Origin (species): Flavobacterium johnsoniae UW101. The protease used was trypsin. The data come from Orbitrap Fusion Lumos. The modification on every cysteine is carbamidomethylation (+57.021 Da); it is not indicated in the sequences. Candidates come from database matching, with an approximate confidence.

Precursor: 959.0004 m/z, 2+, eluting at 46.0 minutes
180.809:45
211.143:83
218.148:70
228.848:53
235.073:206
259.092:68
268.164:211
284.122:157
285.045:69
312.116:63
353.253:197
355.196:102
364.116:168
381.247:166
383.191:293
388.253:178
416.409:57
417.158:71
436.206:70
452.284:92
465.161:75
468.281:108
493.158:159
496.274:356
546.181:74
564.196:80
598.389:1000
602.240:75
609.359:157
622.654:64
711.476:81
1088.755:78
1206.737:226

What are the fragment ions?
  218.148 y2
  388.253 y4
  598.389 y6
  711.476 y7
  1206.737 y12
  235.073 b2
  364.116 b3
  493.158 b4
  564.196 b5
  546.181 b5-H2O
  465.161 a4
  211.143 int. IP
  259.092 int. EE
  268.164 int. PLG
  284.122 int. PDA
  381.247 int. IPLG
  383.191 int. PDAV
  417.158 int. SEEA
  452.284 int. PLGIA
  496.274 int. PDAVL
  609.359 int. PDAVLI

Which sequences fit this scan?
- M[+15.9949]SEEAFPDAVLIPLGIAK	0.99

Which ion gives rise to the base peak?
m/z 598.389 is labelled y6, which refers to the last 6 residues (PLGIAK), charge 1+.

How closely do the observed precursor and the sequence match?
The deviation from the calculated m/z of 959.0055 is -5.3 ppm.